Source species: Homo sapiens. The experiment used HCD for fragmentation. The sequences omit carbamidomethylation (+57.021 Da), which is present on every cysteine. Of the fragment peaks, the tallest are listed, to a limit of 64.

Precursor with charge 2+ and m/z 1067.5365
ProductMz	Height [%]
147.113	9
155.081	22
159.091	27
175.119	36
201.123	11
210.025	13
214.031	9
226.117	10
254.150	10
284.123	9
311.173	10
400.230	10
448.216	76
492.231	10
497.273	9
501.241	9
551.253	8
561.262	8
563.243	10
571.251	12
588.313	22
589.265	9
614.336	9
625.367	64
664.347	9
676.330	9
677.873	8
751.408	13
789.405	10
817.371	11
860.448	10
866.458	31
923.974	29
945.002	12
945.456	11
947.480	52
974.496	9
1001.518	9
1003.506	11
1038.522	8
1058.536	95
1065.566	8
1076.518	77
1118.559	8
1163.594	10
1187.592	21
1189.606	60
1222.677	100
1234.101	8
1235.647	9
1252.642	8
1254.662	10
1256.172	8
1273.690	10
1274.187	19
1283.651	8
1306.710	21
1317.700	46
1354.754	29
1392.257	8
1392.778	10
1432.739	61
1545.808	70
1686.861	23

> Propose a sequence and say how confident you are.
#1 WTDSVLDKIESALLDGSER, 99%

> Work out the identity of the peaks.
175.119 [y1], 448.216 [y4], 563.243 [y5], 676.330 [y6], 789.405 [y7], 860.448 [y8], 947.480 [y9], 1076.518 [y10], 1189.606 [y11], 1317.700 [y12], 1432.739 [y13], 1545.808 [y14], 866.458 [y16²⁺], 923.974 [y17²⁺], 974.496 [y18²⁺], 589.265 [b5], 817.371 [b7], 945.456 [b8], 1187.592 [b10], 1686.861 [b15], 571.251 [b5-H2O], 159.091 [imm(W)]

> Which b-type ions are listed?
b5, b7, b8, b10 and b15.

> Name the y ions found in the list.
y1, y4, y5, y6, y7, y8, y9, y10, y11, y12, y13, y14, y16, y17 and y18.

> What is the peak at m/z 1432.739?
At m/z 1432.739: y13, corresponding to the last 13 residues (DKIESALLDGSER), charge 1+.